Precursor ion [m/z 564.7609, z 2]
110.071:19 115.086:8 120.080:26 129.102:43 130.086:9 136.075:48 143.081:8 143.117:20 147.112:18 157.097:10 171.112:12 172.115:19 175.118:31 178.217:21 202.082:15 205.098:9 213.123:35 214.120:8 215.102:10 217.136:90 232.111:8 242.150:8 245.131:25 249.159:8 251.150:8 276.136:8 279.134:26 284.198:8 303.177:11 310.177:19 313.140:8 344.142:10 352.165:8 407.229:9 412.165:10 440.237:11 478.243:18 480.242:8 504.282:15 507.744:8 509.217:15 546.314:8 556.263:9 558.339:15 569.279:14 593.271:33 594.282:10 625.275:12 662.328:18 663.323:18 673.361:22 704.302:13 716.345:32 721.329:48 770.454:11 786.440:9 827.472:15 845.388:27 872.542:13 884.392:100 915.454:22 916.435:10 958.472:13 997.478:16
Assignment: MLYQDMTAR 99%
PTMs: none | Elemental formula: C47H77N13O15S2 | Mass error: -2.7 ppm | Bond coverage: 6 of 8 | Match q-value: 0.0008 | Species: Homo sapiens | Measured neutral mass: 1127.507 Da
Identified fragments:
- 136.08: Imm-Y
- 175.12: y(1)
- 217.14: a(2)
- 245.13: b(2)
- 352.17: y(6)-H2O++
- 478.24: y(4)
- 593.27: y(5)
- 704.30: y(6)-NH3
- 721.33: y(6)
- 884.39: y(7)
- 997.48: y(8)

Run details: Source species: Homo sapiens. The sample: material: retinal pigment epithelium, organelle-enriched fraction; clinical group: early AMD (Minnesota Grading System stage 2). Digestion of the proteins employed trypsin. The mass spectrometer was Orbitrap Fusion Lumos.